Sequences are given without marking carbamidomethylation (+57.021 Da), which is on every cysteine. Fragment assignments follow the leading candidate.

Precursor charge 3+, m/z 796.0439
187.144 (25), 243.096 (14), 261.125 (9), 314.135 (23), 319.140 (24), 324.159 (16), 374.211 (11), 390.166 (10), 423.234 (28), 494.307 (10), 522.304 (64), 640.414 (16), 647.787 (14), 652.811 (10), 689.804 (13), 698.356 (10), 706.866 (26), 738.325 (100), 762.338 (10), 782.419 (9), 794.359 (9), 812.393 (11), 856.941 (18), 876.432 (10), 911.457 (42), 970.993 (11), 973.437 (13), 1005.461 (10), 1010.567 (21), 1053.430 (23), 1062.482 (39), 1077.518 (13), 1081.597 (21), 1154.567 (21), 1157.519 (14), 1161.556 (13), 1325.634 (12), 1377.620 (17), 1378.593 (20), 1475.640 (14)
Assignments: [(261.125, "int(PY)"), (319.140, "y2"), (390.166, "int(PYE)"), (423.234, "b4"), (494.307, "a5"), (522.304, "b5"), (689.804, "y12^2"), (738.325, "y13^2"), (782.419, "b7"), (911.457, "b8"), (973.437, "y17-H2O^2"), (1053.430, "y9"), (1378.593, "y12"), (1475.640, "y13")]
Proposed peptide: HSVVVPYEPPEVGSDCTTIHY 0.90
PTMs: only the fixed ones | Precursor error: +6.3 ppm | Share of listed intensity explained: 48% | Organism: Homo sapiens | Order taken from the database: H1-V4, P6-Y7, P10-V12, G13-I19, H20-Y21

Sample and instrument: This one is from Homo sapiens. Sample details: material: cell lysate tryptic digest; method: 1D RP UHPLC-MS/MS, 240 min gradient. Fragment ions were generated by HCD.